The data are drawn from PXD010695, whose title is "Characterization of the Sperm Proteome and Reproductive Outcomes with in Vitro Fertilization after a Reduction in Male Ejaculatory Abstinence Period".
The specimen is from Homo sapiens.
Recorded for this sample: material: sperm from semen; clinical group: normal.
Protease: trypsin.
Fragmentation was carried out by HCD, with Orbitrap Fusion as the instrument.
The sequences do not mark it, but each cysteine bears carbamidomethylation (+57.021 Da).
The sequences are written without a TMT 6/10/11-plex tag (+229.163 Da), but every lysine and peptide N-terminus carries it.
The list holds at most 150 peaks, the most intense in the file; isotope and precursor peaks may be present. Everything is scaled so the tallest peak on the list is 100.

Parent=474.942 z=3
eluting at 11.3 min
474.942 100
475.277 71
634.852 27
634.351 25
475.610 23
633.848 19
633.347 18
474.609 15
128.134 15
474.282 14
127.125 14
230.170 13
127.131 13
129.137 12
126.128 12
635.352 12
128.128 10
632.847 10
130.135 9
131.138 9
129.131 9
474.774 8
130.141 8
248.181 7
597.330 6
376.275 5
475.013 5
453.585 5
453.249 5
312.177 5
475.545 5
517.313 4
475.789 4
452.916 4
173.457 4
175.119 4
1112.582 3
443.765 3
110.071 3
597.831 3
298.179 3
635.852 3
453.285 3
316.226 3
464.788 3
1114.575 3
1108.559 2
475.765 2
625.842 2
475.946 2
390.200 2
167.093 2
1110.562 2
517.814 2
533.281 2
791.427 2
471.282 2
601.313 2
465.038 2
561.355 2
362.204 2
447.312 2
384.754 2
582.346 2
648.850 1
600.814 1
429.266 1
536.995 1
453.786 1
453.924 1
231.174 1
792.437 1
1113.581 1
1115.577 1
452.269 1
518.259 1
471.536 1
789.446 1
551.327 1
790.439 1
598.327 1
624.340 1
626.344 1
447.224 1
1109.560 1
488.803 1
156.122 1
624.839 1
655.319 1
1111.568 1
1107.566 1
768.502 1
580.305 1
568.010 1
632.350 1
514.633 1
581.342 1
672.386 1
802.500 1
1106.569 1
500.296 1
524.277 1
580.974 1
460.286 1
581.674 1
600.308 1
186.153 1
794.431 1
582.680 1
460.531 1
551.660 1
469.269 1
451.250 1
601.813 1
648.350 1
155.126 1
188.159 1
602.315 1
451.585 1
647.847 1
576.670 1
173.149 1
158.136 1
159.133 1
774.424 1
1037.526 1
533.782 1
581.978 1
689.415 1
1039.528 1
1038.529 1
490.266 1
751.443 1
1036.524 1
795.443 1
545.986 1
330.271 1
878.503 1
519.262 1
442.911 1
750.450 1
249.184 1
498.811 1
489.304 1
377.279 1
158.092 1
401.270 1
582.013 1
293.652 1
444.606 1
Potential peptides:
1) CHQKVHR, probability 0.80
2) other, probability 0.20
Ion assignments: 474.94 precursor+++, 475.28 precursor+++ iso1, 475.61 precursor+++ iso2, 128.13 reporter, 127.13 reporter, 230.17 intact tag, 127.13 reporter, 129.14 reporter, 126.13 reporter, 128.13 reporter, 130.14 reporter, 131.14 reporter, 129.13 reporter, 130.14 reporter, 312.18 y2, 517.31 y6++, 175.12 y1, 110.07 H immonium, 475.95 precursor+++ iso3, 390.20 b1, 517.81 y6++ iso1, 362.20 a1, 384.75 y4++, 231.17 intact tag iso1, 655.32 b3, 768.50 y4, 469.27 precursor-NH3+++, 158.09 y1-NH3